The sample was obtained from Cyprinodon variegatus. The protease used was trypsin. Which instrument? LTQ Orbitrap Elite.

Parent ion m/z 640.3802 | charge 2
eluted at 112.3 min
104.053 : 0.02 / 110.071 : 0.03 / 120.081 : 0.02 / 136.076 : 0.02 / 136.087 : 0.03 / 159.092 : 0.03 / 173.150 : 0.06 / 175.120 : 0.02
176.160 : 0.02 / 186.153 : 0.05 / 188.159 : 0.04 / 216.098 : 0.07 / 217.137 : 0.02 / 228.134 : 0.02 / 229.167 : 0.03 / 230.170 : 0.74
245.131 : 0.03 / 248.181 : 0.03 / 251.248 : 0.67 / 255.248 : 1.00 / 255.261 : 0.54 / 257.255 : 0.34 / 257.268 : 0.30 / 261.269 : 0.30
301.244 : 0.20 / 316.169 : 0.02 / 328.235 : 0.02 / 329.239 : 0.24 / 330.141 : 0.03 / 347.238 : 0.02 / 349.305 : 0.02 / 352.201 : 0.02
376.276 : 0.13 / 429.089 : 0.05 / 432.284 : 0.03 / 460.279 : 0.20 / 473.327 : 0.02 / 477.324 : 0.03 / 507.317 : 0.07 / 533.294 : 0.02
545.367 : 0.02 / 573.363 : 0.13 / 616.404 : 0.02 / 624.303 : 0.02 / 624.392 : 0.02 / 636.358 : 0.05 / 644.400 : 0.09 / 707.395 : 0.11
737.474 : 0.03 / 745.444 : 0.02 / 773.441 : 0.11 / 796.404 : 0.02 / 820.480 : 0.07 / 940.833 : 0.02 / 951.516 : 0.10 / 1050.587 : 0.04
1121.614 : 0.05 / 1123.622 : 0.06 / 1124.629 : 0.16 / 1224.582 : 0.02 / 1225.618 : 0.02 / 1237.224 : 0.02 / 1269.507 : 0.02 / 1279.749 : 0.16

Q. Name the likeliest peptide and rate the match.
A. (tmt)-VMLAEMK(tmt), probability 0.99

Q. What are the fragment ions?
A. y1 = 376.276; y2 = 507.317; y3 = 636.358; y4 = 707.395; y5 = 820.480; y6 = 951.516; b1 = 329.239; b2 = 460.279; b3 = 573.363; b4 = 644.400; b5 = 773.441; a1 = 301.244; a2 = 432.284; a3 = 545.367; a4 = 616.404; a5 = 745.444; p = 1279.749; internal-MLA = 316.169; imm. M = 104.053; tag ion = 230.170